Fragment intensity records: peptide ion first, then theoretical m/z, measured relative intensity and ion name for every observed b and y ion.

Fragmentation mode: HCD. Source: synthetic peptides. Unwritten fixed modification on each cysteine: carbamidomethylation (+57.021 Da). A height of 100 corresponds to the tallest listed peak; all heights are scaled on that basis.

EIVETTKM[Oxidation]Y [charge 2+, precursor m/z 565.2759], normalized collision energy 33
182.081 <40> [y1+]
243.134 <100> [b2+]
329.117 <52> [y2+]
342.202 <12> [b3+]
457.212 <58> [y3+]
558.259 <43> [y4+]
659.307 <91> [y5+]
788.349 <76> [y6+]
887.418 <69> [y7+]

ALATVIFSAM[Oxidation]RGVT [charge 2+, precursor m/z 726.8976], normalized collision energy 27
120.066 <3> [y1+]
185.128 <46> [b2+]
219.134 <3> [y2+]
256.166 <29> [b3+]
357.213 <36> [b4+]
432.257 <9> [y4+]
442.718 <1> [y8++]
456.282 <54> [b5+]
499.260 <3> [y9++]
569.366 <19> [b6+]
579.292 <13> [y5+]
589.324 <7> [b11++]
617.834 <13> [b12++]
650.329 <22> [y6+]
716.434 <5> [b7+]
737.361 <66> [y7+]
803.466 <1> [b8+]
884.429 <99> [y8+]
997.514 <100> [y9+]
1096.582 <24> [y10+]
1177.640 <3> [b11+]
1197.630 <13> [y11+]
1234.661 <7> [b12+]
1268.667 <12> [y12+]
1333.730 <2> [b13+]

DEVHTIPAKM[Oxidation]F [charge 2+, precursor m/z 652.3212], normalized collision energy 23
166.086 <7> [y1+]
245.077 <11> [b2+]
313.122 <47> [y2+]
344.145 <2> [b3+]
441.217 <12> [y3+]
480.752 <38> [y8++]
481.204 <24> [b4+]
496.264 <3> [b9++]
512.254 <4> [y4+]
530.286 <26> [y9++]
569.782 <46> [b10++]
582.252 <26> [b5+]
594.808 <10> [y10++]
609.307 <100> [y5+]
695.336 <71> [b6+]
722.391 <16> [y6+]
792.389 <3> [b7+]
823.438 <25> [y7+]
863.426 <13> [b8+]
960.497 <12> [y8+]
991.521 <66> [b9+]

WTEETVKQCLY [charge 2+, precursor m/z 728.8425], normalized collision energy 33
182.081 <50> [y1+]
288.134 <61> [b2+]
295.165 <31> [y2+]
437.719 <3> [b7++]
455.196 <15> [y3+]
501.748 <7> [b8++]
546.219 <13> [b4+]
581.763 <3> [b9++]
583.254 <14> [y4+]
638.306 <2> [b10++]
647.267 <8> [b5+]
711.349 <100> [y5+]
746.336 <19> [b6+]
810.418 <28> [y6+]
874.430 <5> [b7+]
911.466 <30> [y7+]
1002.489 <14> [b8+]
1040.508 <21> [y8+]
1162.520 <13> [b9+]
1169.551 <31> [y9+]
1270.598 <23> [y10+]
1275.604 <3> [b10+]

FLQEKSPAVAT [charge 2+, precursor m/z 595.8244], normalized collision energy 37
120.066 <100> [y1+]
191.103 <86> [y2+]
261.160 <44> [b2+]
290.171 <4> [y3+]
367.198 <2> [b6++]
389.218 <36> [b3+]
401.719 <6> [y8++]
415.724 <8> [b7++]
451.243 <5> [b8++]
458.261 <27> [y5+]
518.261 <29> [b4+]
545.293 <7> [y6+]
646.356 <17> [b5+]
673.388 <10> [y7+]
733.388 <55> [b6+]
802.430 <9> [y8+]
830.441 <7> [b7+]
901.478 <76> [b8+]
930.489 <8> [y9+]
1000.546 <17> [b9+]
1043.573 <2> [y10+]
1071.583 <2> [b10+]

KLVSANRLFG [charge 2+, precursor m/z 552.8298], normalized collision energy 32
223.108 <2> [y2+]
242.186 <9> [b2+]
341.255 <7> [b3+]
385.238 <2> [b7++]
428.287 <2> [b4+]
441.780 <3> [b8++]
492.293 <1> [y4+]
515.314 <3> [b9++]
606.336 <5> [y5+]
677.373 <11> [y6+]
764.405 <63> [y7+]
863.473 <100> [y8+]
976.557 <46> [y9+]

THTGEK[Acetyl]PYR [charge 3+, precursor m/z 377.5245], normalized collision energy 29
175.119 <25> [y1+]
218.121 <15> [y3++]
239.114 <44> [b2+]
303.174 <2> [y4++]
338.182 <15> [y2+]
340.162 <13> [b3+]
348.669 <2> [b6++]
397.183 <3> [b4+]
435.235 <100> [y3+]
526.226 <12> [b5+]
605.341 <2> [y4+]
696.331 <1> [b6+]